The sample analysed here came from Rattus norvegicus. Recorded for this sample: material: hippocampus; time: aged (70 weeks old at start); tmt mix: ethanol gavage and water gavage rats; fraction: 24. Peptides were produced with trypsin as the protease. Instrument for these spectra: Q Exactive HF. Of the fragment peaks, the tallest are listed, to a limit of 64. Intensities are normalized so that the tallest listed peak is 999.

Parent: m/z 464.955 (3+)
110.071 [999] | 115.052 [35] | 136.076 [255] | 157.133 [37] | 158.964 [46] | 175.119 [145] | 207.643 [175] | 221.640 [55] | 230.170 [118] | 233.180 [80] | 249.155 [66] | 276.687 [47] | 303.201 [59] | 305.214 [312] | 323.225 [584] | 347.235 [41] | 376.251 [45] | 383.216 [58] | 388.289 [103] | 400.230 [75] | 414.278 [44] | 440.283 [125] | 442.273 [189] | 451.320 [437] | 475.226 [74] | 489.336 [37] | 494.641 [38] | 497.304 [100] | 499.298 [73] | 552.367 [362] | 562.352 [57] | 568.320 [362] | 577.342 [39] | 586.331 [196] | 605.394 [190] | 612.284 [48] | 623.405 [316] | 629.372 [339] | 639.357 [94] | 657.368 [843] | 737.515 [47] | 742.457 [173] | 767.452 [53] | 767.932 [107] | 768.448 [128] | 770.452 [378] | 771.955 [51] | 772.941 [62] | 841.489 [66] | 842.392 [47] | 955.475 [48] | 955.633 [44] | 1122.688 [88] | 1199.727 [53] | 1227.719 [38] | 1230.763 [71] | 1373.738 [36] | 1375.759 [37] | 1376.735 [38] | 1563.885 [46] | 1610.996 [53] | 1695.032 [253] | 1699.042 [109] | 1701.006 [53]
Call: RTAAVSAIATK(tmtpro)
Confidence: secure
Runners-up: none found
Modifications: a TMTpro tag on K11
Formula: C54[13C]7H110N16[15N]2O18
Calculated mass: 1391.8421 Da
Share of listed intensity explained: 46%
Backbone bonds with an ion: 7 of 10
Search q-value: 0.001
Precursor neutral mass: 1391.843 Da
Fragment ions: y(2)^2+ (276.687) | y(3)-H2O^2+ (303.201) | cleaved tag (305.214) | b(4) (400.230) | y(1) (451.320) | b(5) (499.298) | y(2) (552.367) | b(6)-H2O (568.320) | b(6) (586.331) | y(3)-H2O (605.394) | y(3) (623.405) | a(7) (629.372) | b(7)-H2O (639.357) | b(7) (657.368) | a(8) (742.457) | b(8) (770.452) | b(9) (841.489)